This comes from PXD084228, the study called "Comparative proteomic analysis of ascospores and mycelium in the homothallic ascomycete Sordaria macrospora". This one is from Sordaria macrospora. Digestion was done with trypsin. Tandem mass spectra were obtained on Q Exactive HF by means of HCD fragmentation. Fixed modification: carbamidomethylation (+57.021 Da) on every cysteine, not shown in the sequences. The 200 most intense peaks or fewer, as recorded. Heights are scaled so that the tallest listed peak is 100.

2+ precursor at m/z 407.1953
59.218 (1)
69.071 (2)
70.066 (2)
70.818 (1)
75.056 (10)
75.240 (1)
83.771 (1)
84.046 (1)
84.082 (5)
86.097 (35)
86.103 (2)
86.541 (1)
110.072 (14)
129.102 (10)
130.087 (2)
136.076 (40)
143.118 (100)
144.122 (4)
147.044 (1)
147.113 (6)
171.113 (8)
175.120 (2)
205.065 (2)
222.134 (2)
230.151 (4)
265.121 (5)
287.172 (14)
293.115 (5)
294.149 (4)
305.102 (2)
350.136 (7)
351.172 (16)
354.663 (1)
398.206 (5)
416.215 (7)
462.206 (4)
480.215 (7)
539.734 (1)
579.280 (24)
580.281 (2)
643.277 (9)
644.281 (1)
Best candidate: GIYEGM(+15.99)K (prob. 0.99)
Modifications: oxidation on M6; Molecular formula: C35H56N8O12S; Monoisotopic mass: 812.3738 Da; Matched intensity: 87%; Bond coverage: 5 of 6; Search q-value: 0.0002; Protein match: Glutamate pyruvate transaminase (SMACR_06144, A0A8S8ZJI5); Taxon: Sordaria macrospora
Ion assignments: 84.05 imm E-H2O | 84.08 imm K-NH3 | 86.10 imm L/I | 129.10 y1-H2O | 130.09 y1-NH3 | 136.08 imm Y | 143.12 a2 | 144.12 a2 13C | 147.11 y1 | 171.11 b2 | 205.07 GM(+15.99) internal | 230.15 y2-CH4SO | 265.12 YE-CO internal | 287.17 y3-CH4SO | 293.12 YE internal | 294.15 y2 | 350.14 YEG internal | 351.17 y3 | 416.22 y4-CH4SO | 462.21 y4-H2O | 480.22 y4 | 579.28 y5-CH4SO | 580.28 y5-CH4SO 13C | 643.28 y5 | 644.28 y5 13C